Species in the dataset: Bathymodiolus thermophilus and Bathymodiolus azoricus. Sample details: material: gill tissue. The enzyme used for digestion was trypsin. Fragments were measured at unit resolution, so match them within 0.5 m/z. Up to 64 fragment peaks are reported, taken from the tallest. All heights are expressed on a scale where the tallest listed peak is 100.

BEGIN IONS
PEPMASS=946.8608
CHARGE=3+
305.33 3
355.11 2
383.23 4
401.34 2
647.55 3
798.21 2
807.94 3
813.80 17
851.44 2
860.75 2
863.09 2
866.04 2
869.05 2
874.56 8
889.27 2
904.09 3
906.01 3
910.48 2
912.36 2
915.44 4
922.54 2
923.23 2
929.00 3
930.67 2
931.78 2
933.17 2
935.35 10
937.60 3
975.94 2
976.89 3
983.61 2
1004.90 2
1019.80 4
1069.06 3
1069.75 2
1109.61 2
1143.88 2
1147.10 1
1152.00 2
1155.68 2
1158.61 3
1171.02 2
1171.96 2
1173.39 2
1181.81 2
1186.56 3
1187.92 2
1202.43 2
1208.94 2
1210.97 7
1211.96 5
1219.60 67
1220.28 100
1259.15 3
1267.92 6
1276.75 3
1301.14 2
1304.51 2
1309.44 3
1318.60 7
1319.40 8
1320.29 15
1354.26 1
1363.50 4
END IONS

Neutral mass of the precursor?
2837.561 Da, from (m/z − 1.00728) × 3.

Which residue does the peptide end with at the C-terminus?
The residue is lysine (K).

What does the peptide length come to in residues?
Residue count: 27.

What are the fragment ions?
305.33: y3, 647.55: y6, 1186.56: y11, 798.21: y15++, 1019.80: y19++, 1069.06: y20++, 1219.60: y23++, 813.80: y23+++, 1363.50: y26++, 383.23: b4-H2O

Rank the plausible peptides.
ISSIPGFVTTQLIAHSPISELTQITGK (99%)

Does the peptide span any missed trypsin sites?
No missed sites.

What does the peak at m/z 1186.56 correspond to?
The ion observed at m/z 1186.56 is y11. It represents the last 11 residues (PISELTQITGK), charge 1+.

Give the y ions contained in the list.
y3, y6, y11, y15, y19, y20, y23 and y26.